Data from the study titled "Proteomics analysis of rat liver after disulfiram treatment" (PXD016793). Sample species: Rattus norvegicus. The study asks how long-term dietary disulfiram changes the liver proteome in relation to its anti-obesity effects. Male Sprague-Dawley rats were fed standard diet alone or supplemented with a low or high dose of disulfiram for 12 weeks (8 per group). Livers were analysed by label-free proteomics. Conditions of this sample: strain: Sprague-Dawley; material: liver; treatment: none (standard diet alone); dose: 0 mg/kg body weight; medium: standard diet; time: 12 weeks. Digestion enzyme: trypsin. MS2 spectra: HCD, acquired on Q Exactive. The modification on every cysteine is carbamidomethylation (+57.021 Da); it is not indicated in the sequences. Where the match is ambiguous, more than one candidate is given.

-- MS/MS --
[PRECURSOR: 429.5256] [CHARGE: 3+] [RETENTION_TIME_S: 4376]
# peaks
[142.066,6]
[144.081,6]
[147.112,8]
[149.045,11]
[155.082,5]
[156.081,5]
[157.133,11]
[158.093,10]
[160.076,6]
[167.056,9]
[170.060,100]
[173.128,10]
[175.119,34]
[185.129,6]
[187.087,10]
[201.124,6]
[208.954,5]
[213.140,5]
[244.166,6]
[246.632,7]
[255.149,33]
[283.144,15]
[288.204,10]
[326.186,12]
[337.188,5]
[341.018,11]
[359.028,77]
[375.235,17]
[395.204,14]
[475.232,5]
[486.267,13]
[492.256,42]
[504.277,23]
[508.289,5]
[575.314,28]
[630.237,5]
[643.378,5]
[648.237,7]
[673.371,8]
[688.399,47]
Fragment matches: 175.119 -> y1, 395.204 -> y3, 492.256 -> y4, 246.632 -> y4²⁺, 158.093 -> y1-NH3, 475.232 -> y4-NH3, 630.237 -> b5-H2O
What it could be:
1. M(+15.99)DHTFFPGYR	very likely
Source protein: Xanthine dehydrogenase/oxidase (Xdh, P22985)
Protein positions: 384-393